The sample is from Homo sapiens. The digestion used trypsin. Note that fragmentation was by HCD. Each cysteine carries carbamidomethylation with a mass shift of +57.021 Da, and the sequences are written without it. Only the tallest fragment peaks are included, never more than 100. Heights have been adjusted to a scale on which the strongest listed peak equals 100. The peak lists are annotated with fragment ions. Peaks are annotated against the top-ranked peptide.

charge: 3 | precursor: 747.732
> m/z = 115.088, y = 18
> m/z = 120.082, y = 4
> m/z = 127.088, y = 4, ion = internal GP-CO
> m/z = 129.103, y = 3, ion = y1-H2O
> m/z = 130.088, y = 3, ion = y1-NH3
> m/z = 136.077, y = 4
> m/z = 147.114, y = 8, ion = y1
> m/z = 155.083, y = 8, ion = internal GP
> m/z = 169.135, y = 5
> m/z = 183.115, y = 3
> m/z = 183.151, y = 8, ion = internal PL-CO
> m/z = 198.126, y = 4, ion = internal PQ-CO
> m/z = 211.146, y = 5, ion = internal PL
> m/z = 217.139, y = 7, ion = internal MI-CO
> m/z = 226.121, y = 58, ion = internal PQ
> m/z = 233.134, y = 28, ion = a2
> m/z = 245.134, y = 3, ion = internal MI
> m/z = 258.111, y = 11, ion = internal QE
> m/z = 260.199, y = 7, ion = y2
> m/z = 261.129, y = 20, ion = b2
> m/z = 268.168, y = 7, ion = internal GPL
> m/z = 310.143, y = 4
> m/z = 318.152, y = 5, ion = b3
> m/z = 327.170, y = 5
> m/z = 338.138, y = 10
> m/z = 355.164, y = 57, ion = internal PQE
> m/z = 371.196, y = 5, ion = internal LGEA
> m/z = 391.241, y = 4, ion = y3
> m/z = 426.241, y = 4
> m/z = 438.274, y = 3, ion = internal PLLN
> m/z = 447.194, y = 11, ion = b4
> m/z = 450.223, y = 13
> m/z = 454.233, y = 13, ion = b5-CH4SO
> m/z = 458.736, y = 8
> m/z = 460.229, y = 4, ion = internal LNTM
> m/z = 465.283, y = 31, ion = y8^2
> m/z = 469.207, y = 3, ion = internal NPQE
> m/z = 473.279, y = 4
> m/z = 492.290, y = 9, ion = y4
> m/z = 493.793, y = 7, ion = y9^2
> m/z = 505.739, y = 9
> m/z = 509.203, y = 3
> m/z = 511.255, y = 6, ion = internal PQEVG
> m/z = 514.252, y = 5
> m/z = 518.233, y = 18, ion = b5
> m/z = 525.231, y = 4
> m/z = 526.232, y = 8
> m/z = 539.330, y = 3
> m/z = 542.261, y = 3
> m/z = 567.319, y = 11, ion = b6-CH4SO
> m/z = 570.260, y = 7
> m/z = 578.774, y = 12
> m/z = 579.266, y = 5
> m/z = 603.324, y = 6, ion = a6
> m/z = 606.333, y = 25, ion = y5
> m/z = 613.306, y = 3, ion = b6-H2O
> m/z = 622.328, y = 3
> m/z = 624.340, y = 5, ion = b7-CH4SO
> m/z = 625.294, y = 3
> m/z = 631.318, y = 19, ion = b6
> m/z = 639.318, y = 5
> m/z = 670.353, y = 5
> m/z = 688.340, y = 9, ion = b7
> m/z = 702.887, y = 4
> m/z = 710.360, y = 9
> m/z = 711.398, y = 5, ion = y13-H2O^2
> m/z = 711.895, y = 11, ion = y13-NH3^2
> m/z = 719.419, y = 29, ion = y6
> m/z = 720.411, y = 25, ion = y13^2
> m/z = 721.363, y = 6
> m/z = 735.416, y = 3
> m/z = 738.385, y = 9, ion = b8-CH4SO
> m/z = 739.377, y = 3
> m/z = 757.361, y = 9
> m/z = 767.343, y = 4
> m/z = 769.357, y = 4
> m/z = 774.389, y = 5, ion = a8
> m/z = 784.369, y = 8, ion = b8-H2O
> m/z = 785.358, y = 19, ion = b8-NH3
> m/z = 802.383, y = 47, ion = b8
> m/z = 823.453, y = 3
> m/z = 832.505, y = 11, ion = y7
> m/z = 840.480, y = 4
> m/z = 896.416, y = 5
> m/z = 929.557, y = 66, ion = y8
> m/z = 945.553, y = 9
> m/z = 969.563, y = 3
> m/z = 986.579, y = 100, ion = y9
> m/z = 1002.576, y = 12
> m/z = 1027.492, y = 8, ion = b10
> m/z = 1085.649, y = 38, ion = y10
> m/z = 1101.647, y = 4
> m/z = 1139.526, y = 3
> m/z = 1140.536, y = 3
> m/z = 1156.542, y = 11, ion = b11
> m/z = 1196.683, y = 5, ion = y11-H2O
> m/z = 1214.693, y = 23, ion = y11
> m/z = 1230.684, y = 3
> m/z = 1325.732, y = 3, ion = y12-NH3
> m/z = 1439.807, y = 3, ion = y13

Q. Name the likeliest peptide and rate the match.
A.
#1 M(ox)LGEALGNPQEVGPLLNTMIK (prob. 99%)